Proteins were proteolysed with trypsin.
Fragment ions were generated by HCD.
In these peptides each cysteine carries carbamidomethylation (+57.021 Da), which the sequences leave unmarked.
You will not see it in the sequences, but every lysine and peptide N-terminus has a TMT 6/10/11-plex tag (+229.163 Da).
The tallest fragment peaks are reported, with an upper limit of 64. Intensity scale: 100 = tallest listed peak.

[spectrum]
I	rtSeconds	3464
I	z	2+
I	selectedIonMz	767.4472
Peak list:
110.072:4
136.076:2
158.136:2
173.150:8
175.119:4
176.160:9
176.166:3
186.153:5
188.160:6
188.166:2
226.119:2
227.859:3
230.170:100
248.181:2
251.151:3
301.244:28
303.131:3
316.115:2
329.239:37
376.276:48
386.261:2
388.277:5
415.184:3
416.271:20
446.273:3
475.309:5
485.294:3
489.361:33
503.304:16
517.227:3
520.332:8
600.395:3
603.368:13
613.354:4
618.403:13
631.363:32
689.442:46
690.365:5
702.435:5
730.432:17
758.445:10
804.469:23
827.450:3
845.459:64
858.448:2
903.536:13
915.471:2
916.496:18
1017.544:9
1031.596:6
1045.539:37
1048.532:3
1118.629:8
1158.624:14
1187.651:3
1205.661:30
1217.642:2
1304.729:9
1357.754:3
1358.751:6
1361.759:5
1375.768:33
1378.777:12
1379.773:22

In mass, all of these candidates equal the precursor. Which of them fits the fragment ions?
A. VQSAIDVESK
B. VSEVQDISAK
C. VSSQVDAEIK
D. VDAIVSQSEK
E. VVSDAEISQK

Answer: C
Matched b and y ions per candidate: 4 for A, 6 for B, 18 for C, 4 for D and 4 for E.

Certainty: very high
Peak assignments:
  376.276 y1
  489.361 y2
  618.403 y3
  689.442 y4
  804.469 y5
  903.536 y6
  1031.596 y7
  1118.629 y8
  1205.661 y9
  329.239 b1
  416.271 b2
  503.304 b3
  631.363 b4
  730.432 b5
  845.459 b6
  916.496 b7
  1045.539 b8
  1158.624 b9
  600.395 y3-H2O
  1187.651 y9-H2O
  485.294 b3-H2O
  613.354 b4-H2O
  827.450 b6-H2O
  301.244 a1
  388.277 a2
  475.309 a3
  603.368 a4
  702.435 a5
  1017.544 a8
  758.445 parent-H2O++
  303.131 int(SSQ)
  316.115 int(DAE)
  415.184 int(VDAE)
  230.170 tag ion